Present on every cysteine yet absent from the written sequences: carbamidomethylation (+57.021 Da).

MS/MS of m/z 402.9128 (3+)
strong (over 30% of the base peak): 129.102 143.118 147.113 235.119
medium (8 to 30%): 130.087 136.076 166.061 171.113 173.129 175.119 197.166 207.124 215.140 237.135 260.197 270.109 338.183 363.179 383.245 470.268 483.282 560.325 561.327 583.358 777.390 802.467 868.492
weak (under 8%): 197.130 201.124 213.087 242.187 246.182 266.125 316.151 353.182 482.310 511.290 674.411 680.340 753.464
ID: KIPDGLTVHVK (confident, 99%)
Modified residues: none
Mass error: +2.8 ppm
Bond coverage: 9 of 10
Observed mass: 1205.717 Da
Order not fixed by the main ion series: K1-I2
Fragment assignments: y1-H2O at 129.102, y1-NH3 at 130.087, y1 at 147.113, b2 at 242.187, y2 at 246.182, int PDG at 270.109, int TVH at 338.183, y3 at 383.245, y4 at 482.310, b5 at 511.290, y5 at 583.358, y7 at 753.464, y8 at 868.492

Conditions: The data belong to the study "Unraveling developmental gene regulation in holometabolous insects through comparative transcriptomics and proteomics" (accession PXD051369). Material from Bombyx mori was analysed. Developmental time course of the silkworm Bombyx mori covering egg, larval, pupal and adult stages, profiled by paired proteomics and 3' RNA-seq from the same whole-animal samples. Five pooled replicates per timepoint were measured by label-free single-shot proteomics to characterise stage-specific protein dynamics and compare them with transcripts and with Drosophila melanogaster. Sample conditions: material: whole animal; time: pupa, day 3 post-pupation; stage: pupa. Protease used: trypsin. Instrument and fragmentation method: Orbitrap Exploris 480, HCD.